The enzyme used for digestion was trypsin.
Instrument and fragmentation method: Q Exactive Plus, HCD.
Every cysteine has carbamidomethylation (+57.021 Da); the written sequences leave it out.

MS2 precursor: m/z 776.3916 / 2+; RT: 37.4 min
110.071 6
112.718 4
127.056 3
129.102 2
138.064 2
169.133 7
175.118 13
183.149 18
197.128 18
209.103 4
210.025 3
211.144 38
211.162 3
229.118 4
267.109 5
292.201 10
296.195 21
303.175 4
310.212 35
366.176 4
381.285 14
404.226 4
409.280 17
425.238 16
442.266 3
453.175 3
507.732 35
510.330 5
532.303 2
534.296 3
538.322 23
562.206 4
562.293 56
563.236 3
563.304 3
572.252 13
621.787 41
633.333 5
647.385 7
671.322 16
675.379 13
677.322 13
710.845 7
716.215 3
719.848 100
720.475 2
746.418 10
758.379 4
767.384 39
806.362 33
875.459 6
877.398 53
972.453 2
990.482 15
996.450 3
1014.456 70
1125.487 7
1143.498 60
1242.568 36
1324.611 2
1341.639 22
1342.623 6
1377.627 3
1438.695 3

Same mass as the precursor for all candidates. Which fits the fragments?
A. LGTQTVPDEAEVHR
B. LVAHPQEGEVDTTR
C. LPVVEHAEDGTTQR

C, sequence LPVVEHAEDGTTQR. b and y ion matches: 3 for A, 3 for B and 25 for C.

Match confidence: almost certain
Peak annotations: imm H 110.071, int(PV-CO) 169.133, y1 175.118, a2 183.149, int(PV) 197.128, int(HA) 209.103, b2 211.144, int(VE) 229.118, int(EH) 267.109, b3-H2O 292.201, int(PVV) 296.195, y2 303.175, b3 310.212, int(VEH) 366.176, a4 381.285, y3 404.226, b4 409.280, int(PVVE) 425.238, int(HAED) 453.175, y9 2+ 507.732, a5 510.330, b5 538.322, y5 562.293, y10 2+ 572.252, y11 2+ 621.787, int(PVVEHA) 633.333, a6 647.385, y12 2+ 671.322, b6 675.379, y6 677.322, y13-H2O 2+ 710.845, y13 2+ 719.848, b7 746.418, prec-H2O 2+ 767.384, y7 806.362, b8 875.459, y8 877.398, b9 990.482, y9-H2O 996.450, y9 1014.456, y10-H2O 1125.487, y10 1143.498, y11 1242.568, y12-NH3 1324.611, y12 1341.639, y13 1438.695